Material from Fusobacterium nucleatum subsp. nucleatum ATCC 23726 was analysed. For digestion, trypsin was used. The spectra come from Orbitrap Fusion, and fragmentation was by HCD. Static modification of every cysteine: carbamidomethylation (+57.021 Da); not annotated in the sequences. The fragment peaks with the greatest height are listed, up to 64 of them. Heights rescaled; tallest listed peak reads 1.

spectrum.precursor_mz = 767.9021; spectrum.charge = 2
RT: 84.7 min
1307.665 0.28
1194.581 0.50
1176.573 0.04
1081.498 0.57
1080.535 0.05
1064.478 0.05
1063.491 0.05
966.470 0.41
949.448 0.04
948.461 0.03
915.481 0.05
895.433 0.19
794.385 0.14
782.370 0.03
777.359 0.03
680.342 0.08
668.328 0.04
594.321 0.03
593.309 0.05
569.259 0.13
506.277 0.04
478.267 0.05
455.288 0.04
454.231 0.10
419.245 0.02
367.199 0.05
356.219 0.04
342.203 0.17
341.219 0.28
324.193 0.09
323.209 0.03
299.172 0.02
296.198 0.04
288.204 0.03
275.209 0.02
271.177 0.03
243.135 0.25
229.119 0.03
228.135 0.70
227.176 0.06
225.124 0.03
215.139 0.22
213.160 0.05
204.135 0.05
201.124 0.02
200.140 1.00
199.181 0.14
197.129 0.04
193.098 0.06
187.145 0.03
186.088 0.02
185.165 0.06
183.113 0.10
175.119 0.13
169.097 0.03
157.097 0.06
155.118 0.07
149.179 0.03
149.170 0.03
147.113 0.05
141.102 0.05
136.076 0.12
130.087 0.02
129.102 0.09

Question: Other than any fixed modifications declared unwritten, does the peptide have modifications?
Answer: No, there is none to report.

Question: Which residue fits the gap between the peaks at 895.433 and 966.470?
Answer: The gap is 71.037, which matches alanine (A), residue mass 71.037.

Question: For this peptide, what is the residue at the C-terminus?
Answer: That is arginine (R).

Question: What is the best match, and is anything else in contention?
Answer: NIIIDATNSSSMLR
Estimated confidence: high, 99%
Competing matches: none found

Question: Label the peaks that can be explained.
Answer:
mz,ion
175.119,y1
288.204,y2
419.245,y3
506.277,y4
593.309,y5
680.342,y6
794.385,y7
895.433,y8
966.470,y9
1081.498,y10
1194.581,y11
1307.665,y12
228.135,b2
341.219,b3
271.177,y2-17
777.359,y7-17
948.461,y9-18
949.448,y9-17
1063.491,y10-18
1064.478,y10-17
1176.573,y11-18
323.209,b3-18
324.193,b3-17
200.140,a2
199.181,II-28 internal
201.124,ID-28 internal
227.176,II internal
229.119,ID internal
342.203,IID internal
455.288,IIID internal

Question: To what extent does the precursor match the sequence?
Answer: The mass error is +4.9 ppm, as the calculated m/z is 767.8983.

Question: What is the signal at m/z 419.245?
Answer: It is y3 at m/z 419.245: the last 3 residues (MLR), charge 1+.

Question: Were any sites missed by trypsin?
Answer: None.